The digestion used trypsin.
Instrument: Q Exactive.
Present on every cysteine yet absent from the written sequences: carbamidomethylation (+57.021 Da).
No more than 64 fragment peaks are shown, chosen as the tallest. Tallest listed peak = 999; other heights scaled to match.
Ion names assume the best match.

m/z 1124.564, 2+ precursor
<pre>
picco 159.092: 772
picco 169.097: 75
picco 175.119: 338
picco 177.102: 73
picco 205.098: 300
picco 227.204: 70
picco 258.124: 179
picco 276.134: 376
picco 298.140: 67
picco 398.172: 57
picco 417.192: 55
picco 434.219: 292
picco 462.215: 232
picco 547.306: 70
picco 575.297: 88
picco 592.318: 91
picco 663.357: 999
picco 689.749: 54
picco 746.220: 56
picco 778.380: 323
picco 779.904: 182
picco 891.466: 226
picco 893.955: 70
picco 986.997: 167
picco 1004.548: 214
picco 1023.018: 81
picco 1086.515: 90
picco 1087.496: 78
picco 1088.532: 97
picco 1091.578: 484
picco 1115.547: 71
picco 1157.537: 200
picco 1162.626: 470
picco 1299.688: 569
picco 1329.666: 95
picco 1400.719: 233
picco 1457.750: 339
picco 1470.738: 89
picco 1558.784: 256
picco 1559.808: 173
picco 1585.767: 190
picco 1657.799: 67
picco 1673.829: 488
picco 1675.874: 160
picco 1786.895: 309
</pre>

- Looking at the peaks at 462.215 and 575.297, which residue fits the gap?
  Between the peaks lies a gap of 113.082, matching leucine or isoleucine (L/I), for which the residue mass is 113.084.

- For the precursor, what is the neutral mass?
  2247.113 Da [(m/z − 1.00728) × 2].

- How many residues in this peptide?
  21 amino acid residues.

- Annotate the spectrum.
  175.119: y1, 592.318: y5, 663.357: y6, 778.380: y7, 891.466: y8, 1004.548: y9, 1091.578: y10, 1162.626: y11, 1299.688: y12, 1400.719: y13, 1457.750: y14, 1558.784: y15, 779.904: y15^2, 1673.829: y16, 1786.895: y17, 893.955: y17^2, 986.997: y18^2, 205.098: b2, 276.134: b3, 462.215: b4, 575.297: b5, 1086.515: b10, 1157.537: b11, 1470.738: b14, 1585.767: b15, 258.124: b3-18, 177.102: a2, 434.219: a4, 547.306: a5, 1115.547: precursor-18^2, 159.092: immonium W

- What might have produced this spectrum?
  GFAWLDTGTHASLLDAGNFVR
Confidence: firm

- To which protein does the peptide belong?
  Glucose-1-phosphate thymidylyltransferase (Pden_2119, A1B3W7), residues 228 to 248.

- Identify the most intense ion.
  m/z 663.357 = y6; the last 6 residues (AGNFVR), charge 1+.

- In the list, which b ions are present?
  b2, b3, b4, b5, b10, b11, b14 and b15.

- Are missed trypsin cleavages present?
  None present.